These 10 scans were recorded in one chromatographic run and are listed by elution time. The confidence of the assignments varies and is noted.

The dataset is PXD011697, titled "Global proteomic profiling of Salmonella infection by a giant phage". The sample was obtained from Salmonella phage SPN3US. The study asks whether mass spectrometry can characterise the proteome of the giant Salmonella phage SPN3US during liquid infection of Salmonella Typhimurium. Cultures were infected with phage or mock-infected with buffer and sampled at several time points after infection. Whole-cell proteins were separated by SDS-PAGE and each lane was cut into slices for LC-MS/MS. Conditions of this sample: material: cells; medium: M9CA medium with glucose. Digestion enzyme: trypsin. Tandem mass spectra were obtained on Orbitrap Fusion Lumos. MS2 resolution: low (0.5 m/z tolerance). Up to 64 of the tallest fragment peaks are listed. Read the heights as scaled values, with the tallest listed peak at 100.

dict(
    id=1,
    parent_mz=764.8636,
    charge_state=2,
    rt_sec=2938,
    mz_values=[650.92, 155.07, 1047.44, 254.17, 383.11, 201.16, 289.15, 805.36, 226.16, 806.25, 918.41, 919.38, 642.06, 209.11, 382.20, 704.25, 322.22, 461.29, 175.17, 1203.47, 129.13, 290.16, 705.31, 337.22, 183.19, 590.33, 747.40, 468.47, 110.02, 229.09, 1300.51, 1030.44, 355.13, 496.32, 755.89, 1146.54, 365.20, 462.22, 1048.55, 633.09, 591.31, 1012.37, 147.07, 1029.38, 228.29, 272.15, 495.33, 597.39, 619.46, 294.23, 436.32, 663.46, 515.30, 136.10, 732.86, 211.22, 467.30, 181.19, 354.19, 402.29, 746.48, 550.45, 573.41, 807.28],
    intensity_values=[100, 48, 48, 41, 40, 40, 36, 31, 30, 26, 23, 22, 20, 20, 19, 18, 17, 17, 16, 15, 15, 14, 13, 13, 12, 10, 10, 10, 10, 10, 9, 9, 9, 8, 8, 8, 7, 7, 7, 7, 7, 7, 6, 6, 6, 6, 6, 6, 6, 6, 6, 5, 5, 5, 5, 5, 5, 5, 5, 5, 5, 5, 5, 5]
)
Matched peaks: 175.17 -> y(1) +R, 289.15 -> y(2) +N, 461.29 -> y(4) +GD, 590.33 -> y(5) +E, 1047.44 -> y(9), 1146.54 -> y(10) +V, 1203.47 -> y(11) +G, 1300.51 -> y(12) +P, 650.92 -> y(12)²⁺, 229.09 -> b(2) +EV, 383.11 -> b(4) +PG, 272.15 -> y(2)-NH3, 1029.38 -> y(9)-H2O, 1030.44 -> y(9)-NH3, 515.30 -> y(9)-H2O²⁺, 642.06 -> y(12)-H2O²⁺, 211.22 -> b(2)-H2O, 365.20 -> b(4)-H2O, 201.16 -> a(2), 355.13 -> a(4), 755.89 -> precursor-H2O²⁺, 462.22 -> y(4)+i, 1048.55 -> y(9)+i
Suggested sequence: EVPGVQLTN(+0.98)EGDNR
Reliability: 45%
Not ruled out: EVPGVQ(+0.98)LTNEGDNR (40%); EVPGVQLTNEGDN(+0.98)R (5%)

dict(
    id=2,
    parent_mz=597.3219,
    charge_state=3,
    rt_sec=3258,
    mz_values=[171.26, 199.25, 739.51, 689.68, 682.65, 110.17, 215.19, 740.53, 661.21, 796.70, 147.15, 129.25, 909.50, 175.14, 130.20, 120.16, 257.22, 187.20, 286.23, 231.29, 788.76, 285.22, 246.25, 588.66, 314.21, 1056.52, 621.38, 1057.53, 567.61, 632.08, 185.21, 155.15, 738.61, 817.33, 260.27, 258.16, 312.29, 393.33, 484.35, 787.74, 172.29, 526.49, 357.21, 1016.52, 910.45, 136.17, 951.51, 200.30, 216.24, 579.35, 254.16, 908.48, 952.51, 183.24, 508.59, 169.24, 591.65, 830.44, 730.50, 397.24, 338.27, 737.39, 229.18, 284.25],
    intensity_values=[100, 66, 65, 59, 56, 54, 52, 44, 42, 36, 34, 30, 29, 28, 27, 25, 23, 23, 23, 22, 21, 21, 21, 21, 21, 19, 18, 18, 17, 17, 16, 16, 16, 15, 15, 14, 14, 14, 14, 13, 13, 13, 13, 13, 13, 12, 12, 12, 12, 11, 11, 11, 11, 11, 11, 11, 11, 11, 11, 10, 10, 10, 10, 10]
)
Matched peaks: 147.15 -> y(1) +K, 246.25 -> y(2) +V, 393.33 -> y(3) +F, 621.38 -> y(5) +PM, 951.51 -> y(8) +DNT, 661.21 -> y(11)²⁺ +PSK(+57.02), 689.68 -> y(12)²⁺ +G, 796.70 -> y(14)²⁺ +LT, 199.25 -> b(2) +VV, 312.29 -> b(3) +L, 129.25 -> y(1)-H2O, 229.18 -> y(2)-NH3, 171.26 -> a(2), 284.25 -> a(3) or b(6)²⁺, 591.65 -> precursor-H2O³⁺, 120.16 -> immonium F
Suggested sequence: VVLTGPSK(+57.02)DNTPMFVK
Reliability: 70%

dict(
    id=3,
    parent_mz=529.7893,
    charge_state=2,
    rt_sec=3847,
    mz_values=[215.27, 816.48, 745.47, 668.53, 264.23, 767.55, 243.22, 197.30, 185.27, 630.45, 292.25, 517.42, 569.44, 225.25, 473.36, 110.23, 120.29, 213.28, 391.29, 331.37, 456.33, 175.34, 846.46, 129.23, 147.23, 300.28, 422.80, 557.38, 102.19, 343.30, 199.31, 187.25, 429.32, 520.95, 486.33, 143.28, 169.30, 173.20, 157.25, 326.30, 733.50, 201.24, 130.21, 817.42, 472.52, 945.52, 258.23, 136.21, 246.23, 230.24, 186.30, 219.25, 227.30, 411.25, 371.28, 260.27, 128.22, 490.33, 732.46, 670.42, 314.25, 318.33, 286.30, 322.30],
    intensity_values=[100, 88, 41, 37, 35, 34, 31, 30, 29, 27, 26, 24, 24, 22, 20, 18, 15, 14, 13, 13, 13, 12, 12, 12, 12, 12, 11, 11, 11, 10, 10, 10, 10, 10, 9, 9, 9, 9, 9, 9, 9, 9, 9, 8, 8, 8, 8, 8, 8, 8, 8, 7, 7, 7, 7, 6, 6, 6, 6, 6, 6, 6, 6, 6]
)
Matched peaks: 147.23 -> y(1) +K, 260.27 -> y(2) +L, 331.37 -> y(3) +A, 517.42 -> y(5) +GE, 630.45 -> y(6) +I, 745.47 -> y(7) +D, 816.48 -> y(8) +A, 243.22 -> b(2) +(+42.01)-SL, 429.32 -> b(4) +AD, 129.23 -> y(1)-H2O, 225.25 -> b(2)-H2O, 411.25 -> b(4)-H2O, 102.19 -> a(1), 215.27 -> a(2), 286.30 -> a(3), 520.95 -> precursor-H2O²⁺, 817.42 -> y(8)+i
Suggested sequence: (+42.01)-SLADIGEALK
Reliability: 70%

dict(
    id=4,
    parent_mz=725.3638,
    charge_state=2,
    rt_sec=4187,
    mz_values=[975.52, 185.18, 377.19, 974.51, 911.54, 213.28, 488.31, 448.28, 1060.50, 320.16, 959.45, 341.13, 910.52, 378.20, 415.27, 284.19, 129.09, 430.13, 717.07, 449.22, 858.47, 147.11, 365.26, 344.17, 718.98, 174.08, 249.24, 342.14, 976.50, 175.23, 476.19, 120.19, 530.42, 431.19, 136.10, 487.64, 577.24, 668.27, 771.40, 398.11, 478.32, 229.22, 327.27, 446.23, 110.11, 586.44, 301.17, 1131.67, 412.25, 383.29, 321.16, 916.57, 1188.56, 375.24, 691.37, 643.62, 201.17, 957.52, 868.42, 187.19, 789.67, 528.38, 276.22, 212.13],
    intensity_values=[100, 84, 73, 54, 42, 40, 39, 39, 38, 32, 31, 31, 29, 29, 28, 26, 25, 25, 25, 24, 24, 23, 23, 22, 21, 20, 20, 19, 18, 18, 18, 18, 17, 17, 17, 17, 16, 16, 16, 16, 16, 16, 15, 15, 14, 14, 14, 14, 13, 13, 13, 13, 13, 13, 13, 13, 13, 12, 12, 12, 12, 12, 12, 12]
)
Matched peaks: 147.11 -> y(1) +K, 284.19 -> y(2) +H, 383.29 -> y(3) +V, 530.42 -> y(4) +F, 974.51 -> y(8), 320.16 -> b(2) +TW(+31.99), 377.19 -> b(3) +G, 476.19 -> b(4) +V, 129.09 -> y(1)-H2O, 365.26 -> y(3)-H2O, 957.52 -> y(8)-NH3, 448.28 -> a(4), 110.11 -> immonium H, 120.19 -> immonium F
Suggested sequence: TW(+31.99)GVPM(+15.99)SLFVHK
Reliability: 90%

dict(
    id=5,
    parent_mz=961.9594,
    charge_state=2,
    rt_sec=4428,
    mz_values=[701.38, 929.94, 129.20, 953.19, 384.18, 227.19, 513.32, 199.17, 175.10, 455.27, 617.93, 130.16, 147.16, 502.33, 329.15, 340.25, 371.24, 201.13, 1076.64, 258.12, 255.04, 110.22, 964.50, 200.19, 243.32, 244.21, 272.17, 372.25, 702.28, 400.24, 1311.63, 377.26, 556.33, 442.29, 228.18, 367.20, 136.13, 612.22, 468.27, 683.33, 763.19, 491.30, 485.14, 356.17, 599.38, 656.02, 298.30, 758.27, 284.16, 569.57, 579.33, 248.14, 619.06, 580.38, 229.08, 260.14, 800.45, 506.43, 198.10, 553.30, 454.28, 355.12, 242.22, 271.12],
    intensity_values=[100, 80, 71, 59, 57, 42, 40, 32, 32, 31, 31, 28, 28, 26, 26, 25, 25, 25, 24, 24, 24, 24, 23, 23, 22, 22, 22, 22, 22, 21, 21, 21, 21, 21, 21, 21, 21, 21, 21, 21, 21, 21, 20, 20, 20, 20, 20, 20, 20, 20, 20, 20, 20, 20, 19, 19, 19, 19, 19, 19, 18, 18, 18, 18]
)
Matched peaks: 147.16 -> y(1) +K, 248.14 -> y(2) +T, 377.26 -> y(3) +E, 491.30 -> y(4) +N, 701.38 -> y(6) +PL, 800.45 -> y(7) +V, 1076.64 -> y(9) +FE, 198.10 -> b(2) +(+26.02)-NG, 255.04 -> b(3) +G, 384.18 -> b(4) +E, 455.27 -> b(5) +A, 556.33 -> b(6) +T, 129.20 -> y(1)-H2O, 367.20 -> b(4)-NH3, 683.33 -> b(8)-NH3, 227.19 -> a(3), 356.17 -> a(4), 953.19 -> precursor-H2O²⁺, 702.28 -> y(6)+i
Suggested sequence: (+26.02)-NGGEATSGFFEVPLNETK
Reliability: 90%

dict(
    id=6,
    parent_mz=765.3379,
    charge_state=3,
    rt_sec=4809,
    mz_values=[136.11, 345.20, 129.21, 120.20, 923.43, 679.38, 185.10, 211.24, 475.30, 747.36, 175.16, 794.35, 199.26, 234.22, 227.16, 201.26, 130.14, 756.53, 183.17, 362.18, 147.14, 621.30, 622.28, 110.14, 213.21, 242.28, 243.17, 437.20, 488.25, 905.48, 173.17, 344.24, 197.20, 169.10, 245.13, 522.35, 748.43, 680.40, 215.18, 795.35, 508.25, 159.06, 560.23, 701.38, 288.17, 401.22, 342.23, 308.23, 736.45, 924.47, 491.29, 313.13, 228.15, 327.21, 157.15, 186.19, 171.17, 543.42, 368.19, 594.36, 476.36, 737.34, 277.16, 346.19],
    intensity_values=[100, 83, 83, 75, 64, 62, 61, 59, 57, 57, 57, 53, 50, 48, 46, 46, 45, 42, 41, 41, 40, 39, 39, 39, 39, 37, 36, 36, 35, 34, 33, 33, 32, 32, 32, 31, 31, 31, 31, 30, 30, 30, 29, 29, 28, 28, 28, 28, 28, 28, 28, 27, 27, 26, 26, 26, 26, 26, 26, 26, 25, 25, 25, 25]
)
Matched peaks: 147.14 -> y(1) +K, 234.22 -> y(2) +S, 362.18 -> y(3) +Q, 475.30 -> y(4) +L, 679.38 -> y(6) +GF, 794.35 -> y(7) +D, 923.43 -> y(8) +E, 185.10 -> b(2) +IA, 345.20 -> b(3) +C(+57.02), 621.30 -> b(5) +FE, 327.21 -> b(3)-H2O, 157.15 -> a(2), 120.20 -> immonium F, 136.11 -> immonium Y, 680.40 -> y(6)+i, 795.35 -> y(7)+i, 924.47 -> y(8)+i
Suggested sequence: IAC(+57.02)FEYNDEDIEDGFLQSK via the M+1 peak
Reliability: 99%

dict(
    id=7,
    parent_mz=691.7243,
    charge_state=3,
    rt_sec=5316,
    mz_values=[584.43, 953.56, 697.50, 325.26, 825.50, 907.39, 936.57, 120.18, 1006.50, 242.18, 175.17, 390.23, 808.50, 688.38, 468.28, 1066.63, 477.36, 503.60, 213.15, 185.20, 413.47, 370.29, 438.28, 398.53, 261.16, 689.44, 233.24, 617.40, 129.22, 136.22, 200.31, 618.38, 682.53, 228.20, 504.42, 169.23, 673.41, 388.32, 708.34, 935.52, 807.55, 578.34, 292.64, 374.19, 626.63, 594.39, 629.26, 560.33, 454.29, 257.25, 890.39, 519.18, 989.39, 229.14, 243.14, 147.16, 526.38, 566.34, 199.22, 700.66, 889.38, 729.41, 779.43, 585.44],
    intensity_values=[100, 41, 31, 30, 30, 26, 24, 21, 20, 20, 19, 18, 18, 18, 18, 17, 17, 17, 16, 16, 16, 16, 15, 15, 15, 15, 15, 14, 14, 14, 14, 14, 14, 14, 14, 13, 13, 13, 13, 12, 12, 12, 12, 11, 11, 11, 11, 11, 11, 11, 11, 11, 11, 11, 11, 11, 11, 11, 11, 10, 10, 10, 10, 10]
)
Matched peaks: 147.16 -> y(1) +K, 388.32 -> y(3) +QI, 584.43 -> y(5) +PV, 292.64 -> y(5)²⁺, 697.50 -> y(6) +L, 825.50 -> y(7) +Q, 413.47 -> y(7)²⁺, 953.56 -> y(8) +Q, 1066.63 -> y(9) +L, 261.16 -> b(2) +LF, 708.34 -> b(6), 779.43 -> b(7) +A, 907.39 -> b(8) +Q, 1006.50 -> b(9) +V, 560.33 -> b(10)²⁺ +L, 688.38 -> b(12)²⁺ +QQ, 242.18 -> y(2)-H2O, 807.55 -> y(7)-H2O, 808.50 -> y(7)-NH3, 935.52 -> y(8)-H2O, 936.57 -> y(8)-NH3, 889.38 -> b(8)-H2O, 890.39 -> b(8)-NH3, 566.34 -> y(5)-H2O or a(5), 120.18 -> immonium F, 585.44 -> y(5)+i
Suggested sequence: LFSM(+15.99)VNAQVLQQLPVQIK via the M+1 peak
Reliability: 99%

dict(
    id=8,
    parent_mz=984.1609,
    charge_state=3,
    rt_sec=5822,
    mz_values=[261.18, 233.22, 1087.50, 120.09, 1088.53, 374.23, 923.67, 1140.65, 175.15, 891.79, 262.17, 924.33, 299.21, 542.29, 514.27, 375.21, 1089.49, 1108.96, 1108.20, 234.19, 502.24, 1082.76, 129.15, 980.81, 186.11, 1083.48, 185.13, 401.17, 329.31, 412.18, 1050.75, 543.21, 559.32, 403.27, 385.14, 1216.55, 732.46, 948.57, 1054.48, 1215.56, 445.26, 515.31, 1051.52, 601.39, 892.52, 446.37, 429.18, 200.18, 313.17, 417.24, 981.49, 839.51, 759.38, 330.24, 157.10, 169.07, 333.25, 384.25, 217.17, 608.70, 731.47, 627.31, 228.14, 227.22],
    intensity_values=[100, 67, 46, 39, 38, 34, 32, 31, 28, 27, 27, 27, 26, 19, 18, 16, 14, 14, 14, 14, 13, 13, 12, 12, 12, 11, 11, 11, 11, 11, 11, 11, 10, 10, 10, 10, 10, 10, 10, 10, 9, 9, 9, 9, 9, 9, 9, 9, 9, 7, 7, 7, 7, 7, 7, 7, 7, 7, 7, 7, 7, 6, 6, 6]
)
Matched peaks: 175.15 -> y(1) +R, 403.27 -> y(3) +LD, 502.24 -> y(4) +V, 601.39 -> y(5) +V, 732.46 -> y(6) +M, 1087.50 -> y(9) +PEE, 1215.56 -> y(10) +K, 731.47 -> y(12)²⁺ +M(+15.99)V, 839.51 -> y(14)²⁺ +TD, 923.67 -> y(16)²⁺ +PA, 1054.48 -> y(18)²⁺ +FN, 1082.76 -> y(19)²⁺ +G, 261.18 -> b(2) +FL, 374.23 -> b(3) +L, 445.26 -> b(4) +A, 559.32 -> b(5) +N, 981.49 -> b(18)²⁺, 157.10 -> y(1)-H2O, 542.29 -> b(5)-NH3, 233.22 -> a(2), 417.24 -> a(4), 759.38 -> a(7), 1216.55 -> b(22)-NH3²⁺ or b(22)-H2O²⁺, 120.09 -> immonium F, 1088.53 -> y(9)+i
Suggested sequence: FLLANLN(+0.98)GFNPATDM(+15.99)VKPEEMVVLDR
Reliability: 20%
Not ruled out: FLLANLNGFN(+0.98)PATDM(+15.99)VKPEEMVVLDR (15%)

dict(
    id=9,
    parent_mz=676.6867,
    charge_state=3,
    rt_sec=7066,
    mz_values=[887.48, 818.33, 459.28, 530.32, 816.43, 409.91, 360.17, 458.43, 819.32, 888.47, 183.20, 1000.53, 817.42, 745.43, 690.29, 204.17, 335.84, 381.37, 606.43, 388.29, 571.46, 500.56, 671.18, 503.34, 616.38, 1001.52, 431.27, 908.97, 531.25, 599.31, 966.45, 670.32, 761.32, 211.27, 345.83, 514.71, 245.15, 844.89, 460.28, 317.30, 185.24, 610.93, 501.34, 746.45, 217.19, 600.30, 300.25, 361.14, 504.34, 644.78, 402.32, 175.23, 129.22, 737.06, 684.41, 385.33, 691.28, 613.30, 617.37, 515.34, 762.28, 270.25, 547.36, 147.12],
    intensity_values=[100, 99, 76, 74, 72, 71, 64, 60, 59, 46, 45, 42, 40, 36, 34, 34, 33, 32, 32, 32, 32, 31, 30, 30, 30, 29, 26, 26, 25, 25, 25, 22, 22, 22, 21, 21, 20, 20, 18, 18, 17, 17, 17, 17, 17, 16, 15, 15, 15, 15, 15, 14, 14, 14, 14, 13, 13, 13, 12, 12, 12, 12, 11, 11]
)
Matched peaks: 147.12 -> y(1) +K, 204.17 -> y(2) +G, 317.30 -> y(3) +L, 388.29 -> y(4) +A, 503.34 -> y(5) +D, 616.38 -> y(6) +L, 745.43 -> y(7) +E, 816.43 -> y(8) +A, 887.48 -> y(9) +A, 1000.53 -> y(10) +L, 500.56 -> y(10)²⁺, 245.15 -> b(2) +(+26.02)-FA, 360.17 -> b(3) +D, 459.28 -> b(4) +V, 530.32 -> b(5) +A, 690.29 -> b(6) +C(+57.02), 761.32 -> b(7) +A, 818.33 -> b(8) +G, 514.71 -> b(10)²⁺ +PL, 571.46 -> b(11)²⁺ +L, 300.25 -> y(3)-NH3, 599.31 -> y(6)-NH3, 217.19 -> a(2), 431.27 -> a(4), 361.14 -> b(3)+i, 460.28 -> b(4)+i, 531.25 -> b(5)+i, 617.37 -> y(6)+i, 691.28 -> b(6)+i, 746.45 -> y(7)+i, 762.28 -> b(7)+i, 817.42 -> y(8)+i, 819.32 -> b(8)+i, 888.47 -> y(9)+i, 1001.52 -> y(10)+i
Suggested sequence: (+26.02)-FADVAC(+57.02)AGPLLAAELDALGK
Reliability: 85%

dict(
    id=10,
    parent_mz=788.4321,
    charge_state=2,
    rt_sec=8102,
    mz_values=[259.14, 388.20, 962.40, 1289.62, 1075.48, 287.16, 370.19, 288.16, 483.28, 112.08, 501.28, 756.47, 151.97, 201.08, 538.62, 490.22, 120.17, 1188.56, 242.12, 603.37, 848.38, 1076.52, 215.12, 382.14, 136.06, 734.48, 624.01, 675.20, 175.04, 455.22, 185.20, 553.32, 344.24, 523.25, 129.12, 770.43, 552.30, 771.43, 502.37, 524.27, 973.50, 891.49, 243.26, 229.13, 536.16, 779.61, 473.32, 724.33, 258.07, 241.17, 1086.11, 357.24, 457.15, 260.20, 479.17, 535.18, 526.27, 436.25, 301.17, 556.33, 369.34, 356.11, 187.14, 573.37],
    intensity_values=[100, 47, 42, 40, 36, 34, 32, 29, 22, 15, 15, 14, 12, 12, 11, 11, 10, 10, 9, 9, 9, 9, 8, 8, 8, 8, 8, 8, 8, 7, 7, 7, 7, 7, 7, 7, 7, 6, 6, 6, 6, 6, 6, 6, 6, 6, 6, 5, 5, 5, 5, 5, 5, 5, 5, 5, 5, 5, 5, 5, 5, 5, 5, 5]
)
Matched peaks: 175.04 -> y(1) +R, 288.16 -> y(2) +I, 490.22 -> y(4) +SD, 603.37 -> y(5) +L, 734.48 -> y(6) +M, 848.38 -> y(7) +N, 962.40 -> y(8) +N, 1075.48 -> y(9) +I, 538.62 -> y(9)²⁺, 1188.56 -> y(10) +I, 1289.62 -> y(11) +T, 287.16 -> b(2) +(+26.02)-FI, 388.20 -> b(3) +T, 501.28 -> b(4) +I, 973.50 -> b(8), 370.19 -> b(3)-H2O, 483.28 -> b(4)-H2O, 259.14 -> a(2), 120.17 -> immonium F, 502.37 -> b(4)+i, 1076.52 -> y(9)+i
Suggested sequence: (+26.02)-FITIINNMLSDIR
Reliability: 85%